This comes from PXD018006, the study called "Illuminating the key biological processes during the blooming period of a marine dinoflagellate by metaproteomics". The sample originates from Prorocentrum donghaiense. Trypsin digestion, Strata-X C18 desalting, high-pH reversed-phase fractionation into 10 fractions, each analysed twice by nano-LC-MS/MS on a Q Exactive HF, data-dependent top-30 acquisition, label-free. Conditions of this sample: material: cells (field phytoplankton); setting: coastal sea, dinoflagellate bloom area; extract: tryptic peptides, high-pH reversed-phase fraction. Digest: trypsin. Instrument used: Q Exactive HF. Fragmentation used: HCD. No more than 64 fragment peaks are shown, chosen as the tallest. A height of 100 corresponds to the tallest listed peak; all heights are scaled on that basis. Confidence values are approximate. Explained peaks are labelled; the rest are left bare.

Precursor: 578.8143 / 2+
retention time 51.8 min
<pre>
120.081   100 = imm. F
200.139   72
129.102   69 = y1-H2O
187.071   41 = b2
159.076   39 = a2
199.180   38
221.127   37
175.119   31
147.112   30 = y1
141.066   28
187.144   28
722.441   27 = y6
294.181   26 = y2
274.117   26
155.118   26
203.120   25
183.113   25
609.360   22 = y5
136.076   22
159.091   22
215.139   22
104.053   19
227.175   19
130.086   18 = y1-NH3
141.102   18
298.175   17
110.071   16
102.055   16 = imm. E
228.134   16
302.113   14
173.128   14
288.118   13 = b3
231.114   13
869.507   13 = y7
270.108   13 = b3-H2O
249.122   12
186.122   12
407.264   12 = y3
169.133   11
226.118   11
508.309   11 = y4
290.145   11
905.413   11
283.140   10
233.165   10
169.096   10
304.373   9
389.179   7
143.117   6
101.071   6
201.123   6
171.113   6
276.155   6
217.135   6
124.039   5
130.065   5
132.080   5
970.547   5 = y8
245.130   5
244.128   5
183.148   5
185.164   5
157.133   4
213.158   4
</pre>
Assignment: GETFLTTLFK (99%)
Modifications: none; Elemental formula: C55H85N11O16; Theoretical neutral mass: 1155.6176 Da; Mass error: -3.0 ppm; Intensity explained: 38%; Bonds covered: 8 of 9; Neutral mass: 1155.614 Da; Order not fixed by the main ion series: G1-E2